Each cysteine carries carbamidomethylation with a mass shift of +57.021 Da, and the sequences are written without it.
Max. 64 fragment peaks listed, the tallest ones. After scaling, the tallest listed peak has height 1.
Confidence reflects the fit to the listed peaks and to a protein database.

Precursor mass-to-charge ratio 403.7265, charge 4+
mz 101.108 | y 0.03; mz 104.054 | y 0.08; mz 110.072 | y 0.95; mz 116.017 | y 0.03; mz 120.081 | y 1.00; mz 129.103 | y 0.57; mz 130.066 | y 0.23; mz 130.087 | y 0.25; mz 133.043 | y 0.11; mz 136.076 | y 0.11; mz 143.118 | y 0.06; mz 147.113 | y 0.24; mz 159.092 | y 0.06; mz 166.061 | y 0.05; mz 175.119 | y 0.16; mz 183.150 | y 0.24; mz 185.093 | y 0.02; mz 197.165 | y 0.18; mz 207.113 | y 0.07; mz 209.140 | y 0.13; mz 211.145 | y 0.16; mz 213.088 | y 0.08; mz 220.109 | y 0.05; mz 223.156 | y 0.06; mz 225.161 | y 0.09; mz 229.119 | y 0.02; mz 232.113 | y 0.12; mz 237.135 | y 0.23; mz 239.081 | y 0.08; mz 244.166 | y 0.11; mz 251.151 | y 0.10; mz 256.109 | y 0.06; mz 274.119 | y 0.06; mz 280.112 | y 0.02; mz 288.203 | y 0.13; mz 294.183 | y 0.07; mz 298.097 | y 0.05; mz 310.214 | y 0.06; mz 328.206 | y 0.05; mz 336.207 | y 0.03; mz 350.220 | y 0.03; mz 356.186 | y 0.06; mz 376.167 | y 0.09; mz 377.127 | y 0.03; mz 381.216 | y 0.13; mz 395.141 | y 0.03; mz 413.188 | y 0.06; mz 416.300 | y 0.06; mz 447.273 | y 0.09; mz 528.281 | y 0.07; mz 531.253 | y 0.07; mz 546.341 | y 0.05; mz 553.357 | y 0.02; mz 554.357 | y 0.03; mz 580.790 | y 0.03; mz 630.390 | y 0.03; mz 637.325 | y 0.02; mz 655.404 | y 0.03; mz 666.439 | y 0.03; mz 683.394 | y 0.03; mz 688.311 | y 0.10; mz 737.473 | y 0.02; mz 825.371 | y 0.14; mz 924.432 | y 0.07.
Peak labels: 147.113 is y1 | 294.183 is y2 | 381.216 is y3 | 528.281 is y4 | 688.311 is y5 | 825.371 is y6 | 413.188 is y6^2 | 924.432 is y7 | 531.253 is y8^2 | 580.790 is y9^2 | 637.325 is y10^2 | 129.103 is y1-18 | 130.087 is y1-17 | 225.161 is b2-17 | 101.108 is a1 | 183.150 is internal LP-28 | 209.140 is internal VH-28 | 211.145 is internal LP | 237.135 is internal VH | 298.097 is internal HC | 310.214 is internal PLV | 350.220 is internal LVH | 377.127 is internal CFS-18 | 395.141 is internal CFS | 447.273 is internal PLVH | 546.341 is internal PLVHV | 683.394 is internal PLVHVH | 110.072 is H immonium | 120.081 is F immonium | 133.043 is C(cam) immonium
Rank 1: KLPLVHVHCFSFK [99%]
Elemental formula: C77H118N20O16S
Calculated monoisotopic mass: 1610.8755 Da
Precursor error: +0.8 ppm
Cleavages seen: 10 of 12
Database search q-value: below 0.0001
Residues the ladder does not order: K1-P3

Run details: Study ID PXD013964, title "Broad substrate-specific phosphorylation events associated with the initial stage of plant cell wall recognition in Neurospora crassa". Sample origin: Neurospora crassa. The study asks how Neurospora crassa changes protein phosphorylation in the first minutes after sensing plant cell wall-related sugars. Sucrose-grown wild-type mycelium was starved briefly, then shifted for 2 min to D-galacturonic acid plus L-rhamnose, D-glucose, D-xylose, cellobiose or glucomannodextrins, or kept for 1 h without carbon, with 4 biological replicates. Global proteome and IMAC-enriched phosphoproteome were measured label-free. Sample conditions: strain: FGSC 2489; genotype: wild type; medium: Vogel's salts, pre-grown on 2% sucrose; treatment: D-xylose; dose: 2 mM; time: 2 minute. Cleaved with trypsin. Data acquired on Q Exactive.